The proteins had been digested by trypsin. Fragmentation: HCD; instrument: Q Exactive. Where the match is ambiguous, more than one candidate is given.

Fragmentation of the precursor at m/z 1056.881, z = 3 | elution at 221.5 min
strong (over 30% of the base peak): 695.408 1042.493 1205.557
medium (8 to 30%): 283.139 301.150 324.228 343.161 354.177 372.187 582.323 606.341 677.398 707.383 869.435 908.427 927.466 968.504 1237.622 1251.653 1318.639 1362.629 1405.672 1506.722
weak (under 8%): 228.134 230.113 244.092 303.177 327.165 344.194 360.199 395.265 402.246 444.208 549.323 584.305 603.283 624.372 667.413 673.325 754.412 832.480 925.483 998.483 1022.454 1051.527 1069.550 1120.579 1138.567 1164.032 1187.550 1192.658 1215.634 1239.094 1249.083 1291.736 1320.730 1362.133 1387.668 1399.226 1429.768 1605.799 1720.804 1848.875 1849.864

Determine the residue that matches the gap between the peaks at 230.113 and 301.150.
Observed 71.037, residue mass 71.037, matched to alanine (A).

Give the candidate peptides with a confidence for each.
ASAAAPILPGATVTVQDVTSIYN[Deamidated]GYTGFVQR
Match probability: 99%

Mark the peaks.
- 303.18: y2
- 402.25: y3
- 606.34: y5
- 707.38: y6
- 927.47: y8
- 1042.49: y9
- 1205.56: y10
- 603.28: y10++
- 1318.64: y11
- 1405.67: y12
- 1506.72: y13
- 1605.80: y14
- 1720.80: y15
- 1848.88: y16
- 1237.62: y23++
- 1399.23: y26++
- 230.11: b3
- 301.15: b4
- 372.19: b5
- 582.32: b7
- 695.41: b8
- 1187.55: y10-H2O
- 1387.67: y12-H2O
- 283.14: b4-H2O
- 354.18: b5-H2O
- 677.40: b8-H2O
- 344.19: a5
- 667.41: a8
- 228.13: internal-VQ
- 244.09: internal-QD
- 324.23: internal-PIL
- 327.17: internal-PGAT
- 343.16: internal-VQD
- 395.27: internal-APIL
- 444.21: internal-TVQD
- 1849.86: y16 isotope

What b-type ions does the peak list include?
b3, b4, b5, b7 and b8.

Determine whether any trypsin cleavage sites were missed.
No site was missed.

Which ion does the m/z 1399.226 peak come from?
That's y26++ at m/z 1399.226, in other words the last 26 residues (PILPGATVTVQDVTSIYNGYTGFVQR), charge 2+.